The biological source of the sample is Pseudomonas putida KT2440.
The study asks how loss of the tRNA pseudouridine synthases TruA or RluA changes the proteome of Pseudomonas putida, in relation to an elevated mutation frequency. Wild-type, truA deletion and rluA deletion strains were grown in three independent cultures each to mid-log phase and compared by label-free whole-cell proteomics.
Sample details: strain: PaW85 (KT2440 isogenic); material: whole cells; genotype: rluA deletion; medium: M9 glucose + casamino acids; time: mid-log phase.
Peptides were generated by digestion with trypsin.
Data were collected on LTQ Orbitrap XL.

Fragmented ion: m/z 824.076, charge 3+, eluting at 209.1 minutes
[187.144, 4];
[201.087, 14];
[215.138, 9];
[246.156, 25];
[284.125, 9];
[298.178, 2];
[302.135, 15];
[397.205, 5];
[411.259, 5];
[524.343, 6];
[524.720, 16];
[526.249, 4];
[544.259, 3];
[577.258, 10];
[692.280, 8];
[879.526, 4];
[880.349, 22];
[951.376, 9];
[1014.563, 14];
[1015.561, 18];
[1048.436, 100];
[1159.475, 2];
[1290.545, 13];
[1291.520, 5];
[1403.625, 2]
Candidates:
#1 AETLEPVTLLLNQPAGMDSEDAR [high]
Monoisotopic mass: 2469.2057 Da | Bond coverage: 11 of 22 | Source protein: Dual-specificity RNA pseudouridine synthase RluF (PP_1191, Q88NL6) | Position in protein: 58-80 | Protein's organism: Pseudomonas putida
Fragment ions: 187.144 internal TL-28, 201.087 b2, 215.138 internal TL, 246.156 y2, 284.125 b3-18, 298.178 internal PVT, 302.135 b3, 397.205 b4-18, 411.259 internal PVTL, 524.343 internal PVTLL, 524.720 y10^2, 526.249 b5-18, 544.259 b5, 577.258 y5, 692.280 y6, 880.349 y8, 951.376 y9, 1048.436 y10, 1159.475 y11-17, 1290.545 y12, 1403.625 y13